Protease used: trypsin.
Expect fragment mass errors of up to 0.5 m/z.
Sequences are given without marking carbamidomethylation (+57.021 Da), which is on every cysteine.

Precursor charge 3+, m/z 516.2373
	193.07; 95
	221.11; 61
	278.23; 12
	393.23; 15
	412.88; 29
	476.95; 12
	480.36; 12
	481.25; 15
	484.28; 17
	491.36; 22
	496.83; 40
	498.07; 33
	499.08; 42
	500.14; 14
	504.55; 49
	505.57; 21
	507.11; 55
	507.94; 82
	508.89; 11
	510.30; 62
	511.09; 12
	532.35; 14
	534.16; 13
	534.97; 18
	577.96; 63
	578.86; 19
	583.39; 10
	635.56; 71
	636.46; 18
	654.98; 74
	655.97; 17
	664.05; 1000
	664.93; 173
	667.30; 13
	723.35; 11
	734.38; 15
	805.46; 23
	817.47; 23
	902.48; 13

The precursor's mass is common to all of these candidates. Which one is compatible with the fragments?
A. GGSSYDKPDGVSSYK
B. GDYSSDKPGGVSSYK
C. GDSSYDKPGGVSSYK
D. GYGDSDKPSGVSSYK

D

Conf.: high, 99%
Fragment assignments: {"193.07": "a2", "221.11": "b2", "412.88": "y8 2+", "510.30": "precursor-H2O 3+", "577.96": "y11 2+", "635.56": "y12 2+", "654.98": "y13-H2O 2+", "664.05": "y13 2+"}